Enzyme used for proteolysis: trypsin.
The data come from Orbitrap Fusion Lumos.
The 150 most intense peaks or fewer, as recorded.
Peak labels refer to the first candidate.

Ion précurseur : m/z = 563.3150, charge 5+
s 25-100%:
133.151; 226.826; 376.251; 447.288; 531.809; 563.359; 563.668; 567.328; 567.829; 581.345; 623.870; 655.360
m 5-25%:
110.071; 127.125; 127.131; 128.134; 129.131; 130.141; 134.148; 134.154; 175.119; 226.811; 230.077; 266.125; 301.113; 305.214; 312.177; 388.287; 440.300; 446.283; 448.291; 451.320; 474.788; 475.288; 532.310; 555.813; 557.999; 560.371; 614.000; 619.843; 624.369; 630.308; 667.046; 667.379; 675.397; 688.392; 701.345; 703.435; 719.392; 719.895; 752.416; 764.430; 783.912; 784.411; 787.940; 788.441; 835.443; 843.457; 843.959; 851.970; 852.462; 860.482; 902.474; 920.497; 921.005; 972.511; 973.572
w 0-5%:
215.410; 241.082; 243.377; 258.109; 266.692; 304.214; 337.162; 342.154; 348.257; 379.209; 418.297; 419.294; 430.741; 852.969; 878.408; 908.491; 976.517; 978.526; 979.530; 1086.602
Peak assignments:
451.32,y1 +K(tmtpro)
304.21,y2^2+ +R
474.79,y5^2+ +GFH
531.81,y6^2+ +N
567.33,y7^2+ +A
623.87,y8^2+ +L
688.39,y9^2+ +E
752.42,y10^2+ +Q
787.94,y11^2+ +A
851.97,y12^2+ +Q
920.50,y13^2+ +H
614.00,y13^3+
376.25,b1 +(tmtpro)-A
447.29,b2 +A
560.37,b3 +I
675.40,b4 +D
860.48,b6 +NA
973.57,b7 +I
555.81,b8^2+ +H
619.84,b9^2+ +Q
655.36,b10^2+ +A
719.39,b11^2+ +Q
783.91,b12^2+ +E
843.46,b6-NH3
348.26,a1
419.29,a2
230.08,int. DN
258.11,int. QE
266.13,int. HQ
301.11,int. DNA
337.16,int. HQA
342.15,int. GFH
379.21,int. IHQ
110.07,H immonium
305.21,intact tag
127.13,reporter ion
127.13,reporter ion
128.13,reporter ion
129.13,reporter ion
130.14,reporter ion
133.15,reporter ion
134.15,reporter ion
134.15,reporter ion
448.29,b2 M+1
475.29,y5^2+ M+1
532.31,y6^2+ M+1
567.83,y7^2+ M+1
624.37,y8^2+ M+1
719.90,b11^2+ M+1
784.41,b12^2+ M+1
788.44,y11^2+ M+1
921.01,y13^2+ M+1
Plausible peptides:
1) (tmtpro)-AAIDNAIHQAQELANGFHRK(tmtpro), probability 0.99
Modified residues: a TMTpro tag on the N-terminus and a TMTpro tag on K20
Elemental formula: C111[13C]14H200N34[15N]4O35
Precursor mass error: -0.1 ppm
Bonds covered: 16 of 19
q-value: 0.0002
Order not fixed by the main ion series: N5-A6, G16-H18